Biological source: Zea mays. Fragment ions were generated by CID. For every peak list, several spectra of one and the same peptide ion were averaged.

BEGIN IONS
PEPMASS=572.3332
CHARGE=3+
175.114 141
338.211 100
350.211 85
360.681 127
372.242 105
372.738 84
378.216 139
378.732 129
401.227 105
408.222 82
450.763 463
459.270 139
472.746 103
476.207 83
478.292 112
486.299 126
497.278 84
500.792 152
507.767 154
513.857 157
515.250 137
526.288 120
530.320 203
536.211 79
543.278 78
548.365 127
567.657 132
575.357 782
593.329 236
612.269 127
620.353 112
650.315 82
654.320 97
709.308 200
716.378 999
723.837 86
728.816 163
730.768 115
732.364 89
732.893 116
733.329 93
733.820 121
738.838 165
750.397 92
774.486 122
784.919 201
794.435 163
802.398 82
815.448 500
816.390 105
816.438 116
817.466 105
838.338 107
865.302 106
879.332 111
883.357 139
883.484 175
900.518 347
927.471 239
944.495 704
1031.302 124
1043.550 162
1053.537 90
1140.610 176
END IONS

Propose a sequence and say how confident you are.
KPIHVPVEVGEINGVK (0.99)

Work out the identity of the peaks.
y5 530.320, y7 716.378, y8 815.448, y8 2+ 408.222, y9 944.495, y9 2+ 472.746, y10 1043.550, y11 1140.610, y12 2+ 620.353, y14 3+ 497.278, b5 575.357, b8 900.518, b8 2+ 450.763, b11 2+ 593.329, b15 2+ 784.919, y9-NH3 927.471, b4-NH3 459.270, b8-NH3 883.484, int(IHV) 350.211, y8 13C 816.438